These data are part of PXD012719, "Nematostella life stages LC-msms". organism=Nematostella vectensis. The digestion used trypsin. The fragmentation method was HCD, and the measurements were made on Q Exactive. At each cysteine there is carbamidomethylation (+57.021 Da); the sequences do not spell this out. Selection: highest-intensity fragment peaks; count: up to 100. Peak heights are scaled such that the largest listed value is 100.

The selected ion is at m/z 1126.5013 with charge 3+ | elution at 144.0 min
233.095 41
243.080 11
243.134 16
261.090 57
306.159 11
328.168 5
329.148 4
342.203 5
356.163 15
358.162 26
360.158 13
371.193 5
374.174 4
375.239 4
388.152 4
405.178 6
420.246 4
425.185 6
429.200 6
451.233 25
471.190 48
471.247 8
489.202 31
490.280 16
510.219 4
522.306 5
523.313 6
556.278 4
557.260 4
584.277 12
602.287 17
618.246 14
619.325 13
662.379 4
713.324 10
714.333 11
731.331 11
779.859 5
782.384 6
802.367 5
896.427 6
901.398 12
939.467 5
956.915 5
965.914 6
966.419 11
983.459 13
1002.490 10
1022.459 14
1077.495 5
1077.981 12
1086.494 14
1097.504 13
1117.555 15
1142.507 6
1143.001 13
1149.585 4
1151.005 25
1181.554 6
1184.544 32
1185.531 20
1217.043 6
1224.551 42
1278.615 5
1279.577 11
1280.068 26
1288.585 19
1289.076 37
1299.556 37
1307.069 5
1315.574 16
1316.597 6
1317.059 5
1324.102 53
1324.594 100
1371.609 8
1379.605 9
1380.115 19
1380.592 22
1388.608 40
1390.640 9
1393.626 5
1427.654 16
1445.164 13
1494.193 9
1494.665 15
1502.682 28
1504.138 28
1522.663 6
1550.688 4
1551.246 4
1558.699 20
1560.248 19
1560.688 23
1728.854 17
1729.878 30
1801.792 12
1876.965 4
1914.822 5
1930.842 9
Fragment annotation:
y2 +MR: 306.159
y4 +AL: 490.280
y5 +E: 619.325
y6 +Y: 782.384
y7 +N: 896.427
y8 +S: 983.459
y9 +N: 1097.504
y10 +S: 1184.544
y11 +D: 1299.556
y12 +K: 1427.654
y12^2: 714.333
y13 +M: 1558.699
y13^2: 779.859
y15 +NE: 1801.792
y15^2: 901.398
y16 +E: 1930.842
y16^2: 965.914
y17^2 +L: 1022.459
y18^2 +Q: 1086.494
y19^2 +E: 1151.005
y20^2 +F: 1224.551
y21^2 +Q: 1288.585
y22^2 +A: 1324.102
y23^2 +E: 1388.608
y24^2 +L: 1445.164
y25^2 +D: 1502.682
b2 +EM: 261.090
b3 +I: 374.174
b4 +D: 489.202
b5 +L: 602.287
b6 +E: 731.331
b7 +A: 802.367
b9 +QF: 1077.495
b23^2: 1380.115
y8-NH3: 966.419
y16-H2O^2: 956.915
y18-NH3^2: 1077.981
y19-NH3^2: 1142.507
y21-H2O^2: 1279.577
y21-NH3^2: 1280.068
y22-NH3^2: 1315.574
y23-H2O^2: 1379.605
y26-NH3^2: 1550.688
b2-H2O: 243.080
b3-H2O: 356.163
b4-H2O: 471.190
b5-H2O: 584.277
b6-H2O: 713.324
b11-H2O: 1316.597
a2: 233.095
int LE: 243.134
int EAQ: 329.148
int IDL: 342.203
int DLE: 358.162
int MID: 360.158
int EQL: 371.193
int QFE: 405.178
int DLEA: 429.200
int IDLE: 471.247
y19-NH3^2 M+1: 1143.001
y21^2 M+1: 1289.076
y22^2 M+1: 1324.594
Top hit: EMIDLEAQFEQLENEMKDSNSNYEALMR
Conf.: 99%
PTMs: none | Molecular formula: C141H221N37O53S3 | Calculated monoisotopic mass: 3376.4898 Da | Precursor error: -2.3 ppm | Protein: V-type proton ATPase subunit a (NEMVEDRAFT_v1g234753, A7S1B9) | Organism: Nematostella vectensis | Observed mass: 3376.482 Da